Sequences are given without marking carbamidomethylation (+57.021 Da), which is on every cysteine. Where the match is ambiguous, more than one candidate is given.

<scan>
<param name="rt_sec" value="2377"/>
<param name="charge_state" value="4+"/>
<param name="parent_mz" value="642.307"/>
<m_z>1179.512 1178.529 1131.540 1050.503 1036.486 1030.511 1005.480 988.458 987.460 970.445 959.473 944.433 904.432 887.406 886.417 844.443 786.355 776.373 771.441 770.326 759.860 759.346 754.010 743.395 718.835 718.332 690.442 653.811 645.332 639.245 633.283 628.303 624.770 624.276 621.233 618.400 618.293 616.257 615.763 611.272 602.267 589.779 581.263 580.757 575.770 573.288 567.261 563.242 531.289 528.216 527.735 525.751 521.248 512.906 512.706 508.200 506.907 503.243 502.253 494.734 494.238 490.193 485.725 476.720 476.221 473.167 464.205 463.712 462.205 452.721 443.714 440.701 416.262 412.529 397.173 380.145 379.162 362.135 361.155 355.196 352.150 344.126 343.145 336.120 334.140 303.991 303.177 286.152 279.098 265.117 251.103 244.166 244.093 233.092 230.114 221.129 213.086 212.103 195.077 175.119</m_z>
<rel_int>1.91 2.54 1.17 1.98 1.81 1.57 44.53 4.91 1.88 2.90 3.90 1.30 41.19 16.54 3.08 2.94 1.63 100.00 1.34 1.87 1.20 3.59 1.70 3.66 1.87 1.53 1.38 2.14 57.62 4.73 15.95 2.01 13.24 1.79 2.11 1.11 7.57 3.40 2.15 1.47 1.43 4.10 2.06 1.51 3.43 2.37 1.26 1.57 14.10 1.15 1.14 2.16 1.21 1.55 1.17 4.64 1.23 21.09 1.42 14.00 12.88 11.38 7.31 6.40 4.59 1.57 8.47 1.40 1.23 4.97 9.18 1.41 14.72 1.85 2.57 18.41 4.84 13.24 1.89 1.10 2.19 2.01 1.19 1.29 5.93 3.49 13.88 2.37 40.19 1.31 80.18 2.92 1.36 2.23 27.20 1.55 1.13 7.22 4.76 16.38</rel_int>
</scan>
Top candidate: RDVHENEAVQGAETADTGLAEEPK - very likely
Modifications: none; Molecular formula: C105H168N32O43; Explained intensity: 7%; Backbone bonds with an ion: 14 of 23; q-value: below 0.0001; Species: Bos taurus; Precursor neutral mass: 2565.199 Da
Interpreted peaks: y(2) (244.166) | y(3)-H2O (355.196) | b(11)^3+ (412.529) | b(7)^2+ (440.701) | b(8)^2+ (476.221) | y(4) (502.253) | b(14)^3+ (512.906) | b(9)^2+ (525.751) | y(5) (573.288) | b(10)-NH3^2+ (581.263) | b(10)^2+ (589.779) | b(11)^2+ (618.293) | b(12)^2+ (653.811) | b(13)^2+ (718.332) | b(13)^2+ isotope (718.835) | y(7) (743.395) | b(14)-H2O^2+ (759.860) | y(8) (844.443) | y(9) (959.473) | b(19)-H2O^2+ (988.458) | y(10) (1030.511) | b(9) (1050.503) | y(11) (1131.540)
Probable second peptide in the scan: DYTQMNDLQR (2+, m/z 642.29): y(1) (175.119) | b(2) (279.098) | y(2) (303.177) | b(3) (380.145) | y(3) (416.262) | y(4) (531.289) | b(5) (639.245) | y(5) (645.332) | y(6) (776.373) | y(7) (904.432) | y(8) (1005.480)

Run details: The sample was obtained from Bos taurus. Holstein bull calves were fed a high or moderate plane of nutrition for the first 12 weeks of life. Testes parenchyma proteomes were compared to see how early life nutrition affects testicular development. Sample details: material: testes parenchyma. Protease used: trypsin. Instrument: Q Exactive, HCD.